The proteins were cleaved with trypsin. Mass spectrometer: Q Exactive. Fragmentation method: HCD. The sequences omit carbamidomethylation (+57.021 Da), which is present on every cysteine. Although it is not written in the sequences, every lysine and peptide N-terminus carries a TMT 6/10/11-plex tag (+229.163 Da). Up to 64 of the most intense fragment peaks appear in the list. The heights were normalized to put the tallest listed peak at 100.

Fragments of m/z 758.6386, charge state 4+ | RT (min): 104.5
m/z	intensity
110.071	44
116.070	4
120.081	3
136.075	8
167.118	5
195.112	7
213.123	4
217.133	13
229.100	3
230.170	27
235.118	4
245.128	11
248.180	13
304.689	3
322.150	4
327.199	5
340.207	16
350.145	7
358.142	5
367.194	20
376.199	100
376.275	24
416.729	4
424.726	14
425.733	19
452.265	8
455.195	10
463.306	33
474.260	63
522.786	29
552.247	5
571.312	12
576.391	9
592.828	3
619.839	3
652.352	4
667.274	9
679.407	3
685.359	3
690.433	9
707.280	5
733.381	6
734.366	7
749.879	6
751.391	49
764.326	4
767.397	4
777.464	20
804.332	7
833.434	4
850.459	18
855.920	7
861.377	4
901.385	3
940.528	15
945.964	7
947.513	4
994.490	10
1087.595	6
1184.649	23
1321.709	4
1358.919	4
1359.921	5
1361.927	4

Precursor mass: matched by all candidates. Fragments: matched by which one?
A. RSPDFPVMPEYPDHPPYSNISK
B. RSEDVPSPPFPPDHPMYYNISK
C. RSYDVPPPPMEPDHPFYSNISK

Best fit: C
Matched fragment ions of the b and y series: 7 for A, 4 for B and 25 for C.

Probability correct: 0.99
Marked peaks:
376.275 → y1 +K
463.306 → y2 +S
576.391 → y3 +I
690.433 → y4 +N
777.464 → y5 +S
940.528 → y6 +Y
1087.595 → y7 +F
1184.649 → y8 +P
592.828 → y8²⁺
1321.709 → y9 +H
767.397 → y11²⁺ +PD
945.964 → y14²⁺ +PME
994.490 → y15²⁺ +P
751.391 → b4
376.199 → b4²⁺
850.459 → b5 +V
425.733 → b5²⁺
947.513 → b6 +P
474.260 → b6²⁺
522.786 → b7²⁺ +P
571.312 → b8²⁺ +P
619.839 → b9²⁺ +P
685.359 → b10²⁺ +M
749.879 → b11²⁺ +E
855.920 → b13²⁺ +PD
652.352 → y9-H2O²⁺
733.381 → b4-H2O
734.366 → b4-NH3
367.194 → b4-H2O²⁺
833.434 → b5-NH3
416.729 → b5-H2O²⁺
167.118 → int(PP-CO)
195.112 → int(PP)
217.133 → int(PF-CO)
229.100 → int(PM)
235.118 → int(HP)
245.128 → int(PF)
350.145 → int(PDH)
358.142 → int(PME)
455.195 → int(PPME)
552.247 → int(PPPME)
667.274 → int(PPMEPD)
707.280 → int(PMEPDH)
110.071 → immonium H
120.081 → immonium F
136.075 → immonium Y
230.170 → tag ion